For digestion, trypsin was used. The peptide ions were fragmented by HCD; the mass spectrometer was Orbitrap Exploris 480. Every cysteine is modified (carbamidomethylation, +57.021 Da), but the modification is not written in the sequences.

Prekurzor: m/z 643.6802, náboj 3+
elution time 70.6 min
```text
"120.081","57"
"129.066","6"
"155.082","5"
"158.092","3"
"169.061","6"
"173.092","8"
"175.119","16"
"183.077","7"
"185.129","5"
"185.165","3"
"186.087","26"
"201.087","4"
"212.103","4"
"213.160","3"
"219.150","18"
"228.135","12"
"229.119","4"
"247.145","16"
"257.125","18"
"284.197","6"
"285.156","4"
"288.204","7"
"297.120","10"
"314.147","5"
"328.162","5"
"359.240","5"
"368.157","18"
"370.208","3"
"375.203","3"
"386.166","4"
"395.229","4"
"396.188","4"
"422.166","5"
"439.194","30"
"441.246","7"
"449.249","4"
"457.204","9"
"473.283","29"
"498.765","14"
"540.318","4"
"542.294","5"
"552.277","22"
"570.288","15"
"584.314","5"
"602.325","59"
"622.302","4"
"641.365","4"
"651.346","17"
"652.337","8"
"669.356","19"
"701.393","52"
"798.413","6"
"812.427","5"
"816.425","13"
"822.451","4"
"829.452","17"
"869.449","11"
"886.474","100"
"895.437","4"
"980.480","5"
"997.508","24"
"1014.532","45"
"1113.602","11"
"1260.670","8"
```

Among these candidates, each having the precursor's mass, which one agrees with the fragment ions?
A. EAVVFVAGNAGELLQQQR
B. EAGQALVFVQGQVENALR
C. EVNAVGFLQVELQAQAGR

B. Counting the matched b and y ions gives 2 for A, 17 for B and 3 for C.

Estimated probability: 99%
Labelled peaks:
ion	m/z
y1 +R	175.119
y2 +L	288.204
y3 +A	359.240
y4 +N	473.283
y5 +E	602.325
y6 +V	701.393
y7 +Q	829.452
y8 +G	886.474
y9 +Q	1014.532
y10 +V	1113.602
y11 +F	1260.670
b2 +EA	201.087
b4 +GQ	386.166
b5 +A	457.204
b6 +L	570.288
b7 +V	669.356
b8 +F	816.425
y1-NH3	158.092
y5-H2O	584.314
y7-NH3	812.427
y8-NH3	869.449
y9-NH3	997.508
y9-H2O++	498.765
b2-H2O	183.077
b4-H2O	368.157
b5-H2O	439.194
b6-H2O	552.277
b7-H2O	651.346
b8-H2O	798.413
a2	173.092
a6	542.294
a7	641.365
internal-AG	129.066
internal-AL	185.129
internal-LV-CO	185.165
internal-GQ	186.087
internal-LV	213.160
internal-VF-CO	219.150
internal-VQ	228.135
internal-VE	229.119
internal-VF	247.145
internal-AGQ	257.125
internal-ALV	284.197
internal-VQG	285.156
internal-QGQ	314.147
internal-AGQA	328.162
internal-GQAL	370.208
internal-FVQ	375.203
F immonium	120.081